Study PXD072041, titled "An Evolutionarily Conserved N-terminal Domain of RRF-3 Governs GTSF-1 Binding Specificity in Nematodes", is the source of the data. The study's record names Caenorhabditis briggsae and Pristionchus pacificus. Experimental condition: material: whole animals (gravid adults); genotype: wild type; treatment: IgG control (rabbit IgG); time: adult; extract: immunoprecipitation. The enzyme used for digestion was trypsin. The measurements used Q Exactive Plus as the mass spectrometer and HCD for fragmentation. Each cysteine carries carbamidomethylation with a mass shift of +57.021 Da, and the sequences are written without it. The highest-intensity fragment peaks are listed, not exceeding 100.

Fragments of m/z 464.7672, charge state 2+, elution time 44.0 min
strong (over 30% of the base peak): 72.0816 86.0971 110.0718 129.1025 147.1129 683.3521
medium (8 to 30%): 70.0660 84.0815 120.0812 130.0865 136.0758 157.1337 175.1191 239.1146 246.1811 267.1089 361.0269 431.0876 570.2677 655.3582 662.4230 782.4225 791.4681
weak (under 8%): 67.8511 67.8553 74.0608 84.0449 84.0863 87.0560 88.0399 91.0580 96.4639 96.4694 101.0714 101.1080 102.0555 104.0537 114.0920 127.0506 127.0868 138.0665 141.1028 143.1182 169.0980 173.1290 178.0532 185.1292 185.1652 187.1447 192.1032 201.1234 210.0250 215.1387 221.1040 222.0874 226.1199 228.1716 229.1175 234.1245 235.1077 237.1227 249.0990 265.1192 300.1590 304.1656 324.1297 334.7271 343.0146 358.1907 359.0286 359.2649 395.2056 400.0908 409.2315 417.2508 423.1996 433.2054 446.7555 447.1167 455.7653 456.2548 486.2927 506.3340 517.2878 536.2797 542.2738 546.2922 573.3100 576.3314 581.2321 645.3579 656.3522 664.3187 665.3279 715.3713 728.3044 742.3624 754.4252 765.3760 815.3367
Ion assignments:
  147.1129 y(1) +K
  246.1811 y(2) +V
  359.2649 y(3) +I
  506.3340 y(4) +F
  662.4230 y(6) +GV
  791.4681 y(7) +E
  267.1089 b(2) +HE
  324.1297 b(3) +G
  423.1996 b(4) +V
  570.2677 b(5) +F
  683.3521 b(6) +I
  782.4225 b(7) +V
  129.1025 y(1)-18
  130.0865 y(1)-17
  228.1716 y(2)-18
  249.0990 b(2)-18
  239.1146 a(2)
  395.2056 a(4)
  542.2738 a(5)
  655.3582 a(6)
  754.4252 a(7)
  455.7653 p-18^2
  456.2548 p-17^2
  304.1656 int. GVF
  417.2508 int. GVFI
  433.2054 int. EGVF
  72.0816 immonium V
  84.0449 immonium E-18
  84.0815 immonium K-17
  86.0971 immonium L/I
  101.1080 immonium K
  102.0555 immonium E
  110.0718 immonium H
  120.0812 immonium F
Peptide: HEGVFIVK - 0.99
PTMs: none | Precursor mass error: +2.2 ppm | Explained intensity: 71% | Bonds covered: 7 of 7 | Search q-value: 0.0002 | Protein: rRNA 2'-O-methyltransferase fibrillarin (WBGene00102180, A0A8R1YBL6) | Species: Pristionchus pacificus | Precursor neutral mass: 927.520 Da | Order not shown by the fragments: none